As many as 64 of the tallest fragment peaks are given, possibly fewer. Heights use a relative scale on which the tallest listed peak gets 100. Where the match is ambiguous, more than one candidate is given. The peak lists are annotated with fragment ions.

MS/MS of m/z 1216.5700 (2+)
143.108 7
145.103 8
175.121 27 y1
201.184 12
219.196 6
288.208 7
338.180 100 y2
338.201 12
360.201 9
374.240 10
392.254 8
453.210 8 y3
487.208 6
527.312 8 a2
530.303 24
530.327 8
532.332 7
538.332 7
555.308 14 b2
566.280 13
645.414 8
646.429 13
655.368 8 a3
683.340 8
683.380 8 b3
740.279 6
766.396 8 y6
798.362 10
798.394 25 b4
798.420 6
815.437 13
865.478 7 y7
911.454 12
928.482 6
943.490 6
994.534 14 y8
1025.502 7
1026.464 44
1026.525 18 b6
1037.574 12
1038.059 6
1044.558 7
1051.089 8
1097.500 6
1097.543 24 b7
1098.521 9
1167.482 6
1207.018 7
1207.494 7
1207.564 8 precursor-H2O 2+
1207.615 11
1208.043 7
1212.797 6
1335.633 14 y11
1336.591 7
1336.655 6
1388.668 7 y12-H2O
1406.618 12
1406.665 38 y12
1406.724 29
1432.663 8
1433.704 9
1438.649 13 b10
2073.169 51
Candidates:
- (itraq8)-SYQDLDAPEDEVTVIDYR, 99%
Molecular formula: C99[13C]7H162N25[15N]O39
Monoisotopic mass: 2431.1698 Da
Precursor error: -18.2 ppm
Matched intensity: 41%
Cleavages seen: 11 of 17
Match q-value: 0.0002
Neutral mass: 2431.125 Da
Order taken from the database: S1-Y2, L5-D6, P8-D10, T13-I15

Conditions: Taxon: Arachis hypogaea. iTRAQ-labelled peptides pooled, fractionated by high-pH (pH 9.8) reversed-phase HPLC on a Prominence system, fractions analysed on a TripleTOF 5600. The protease here was trypsin. MS used: TripleTOF 5600.